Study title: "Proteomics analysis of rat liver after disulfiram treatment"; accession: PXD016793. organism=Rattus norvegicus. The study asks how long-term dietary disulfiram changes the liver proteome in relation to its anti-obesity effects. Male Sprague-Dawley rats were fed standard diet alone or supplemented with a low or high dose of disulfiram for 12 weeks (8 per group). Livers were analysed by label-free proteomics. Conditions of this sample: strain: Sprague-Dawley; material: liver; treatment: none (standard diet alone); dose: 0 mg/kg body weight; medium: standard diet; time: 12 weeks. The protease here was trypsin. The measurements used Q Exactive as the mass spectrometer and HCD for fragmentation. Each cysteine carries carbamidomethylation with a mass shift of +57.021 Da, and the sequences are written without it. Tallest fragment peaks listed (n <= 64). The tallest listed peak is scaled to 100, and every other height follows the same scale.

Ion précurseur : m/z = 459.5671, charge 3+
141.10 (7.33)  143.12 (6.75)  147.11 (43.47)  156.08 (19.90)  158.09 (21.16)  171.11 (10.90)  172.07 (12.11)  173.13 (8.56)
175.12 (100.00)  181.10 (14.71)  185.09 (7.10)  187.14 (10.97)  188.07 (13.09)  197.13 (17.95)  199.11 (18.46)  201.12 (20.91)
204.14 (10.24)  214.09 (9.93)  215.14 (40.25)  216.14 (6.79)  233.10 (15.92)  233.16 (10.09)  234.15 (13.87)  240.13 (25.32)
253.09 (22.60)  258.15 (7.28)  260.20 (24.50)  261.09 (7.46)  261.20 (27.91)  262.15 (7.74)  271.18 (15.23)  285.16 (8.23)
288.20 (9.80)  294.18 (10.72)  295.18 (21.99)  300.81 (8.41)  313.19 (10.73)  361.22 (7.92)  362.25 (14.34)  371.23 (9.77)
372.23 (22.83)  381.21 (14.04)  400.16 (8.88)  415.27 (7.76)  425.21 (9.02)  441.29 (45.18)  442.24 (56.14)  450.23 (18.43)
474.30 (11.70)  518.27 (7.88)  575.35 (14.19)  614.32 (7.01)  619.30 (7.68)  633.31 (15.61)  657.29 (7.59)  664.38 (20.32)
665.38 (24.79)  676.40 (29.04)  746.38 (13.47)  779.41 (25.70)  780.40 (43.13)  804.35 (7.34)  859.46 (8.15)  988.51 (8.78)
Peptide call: MEKEILDHFSK (confidence 0.90)
PTMs: none | Molecular formula: C61H97N15O19S | Mass error: -0.8 ppm | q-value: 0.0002 | Protein match: Estradiol 17-beta-dehydrogenase 2 (Hsd17b2, Q62730) | Position in protein: 280-290 | Neutral mass: 1375.679 Da | Residues the ladder does not order: M1-E2
What each peak is:
| m/z | ion |
|---|---|
| 147.11 | y1 |
| 234.15 | y2 |
| 381.21 | y3 |
| 518.27 | y4 |
| 633.31 | y5 |
| 746.38 | y6 |
| 859.46 | y7 |
| 988.51 | y8 |
| 261.09 | b2 |
| 216.14 | y2-H2O |
| 614.32 | y10-H2O 2+ |
| 233.10 | a2 |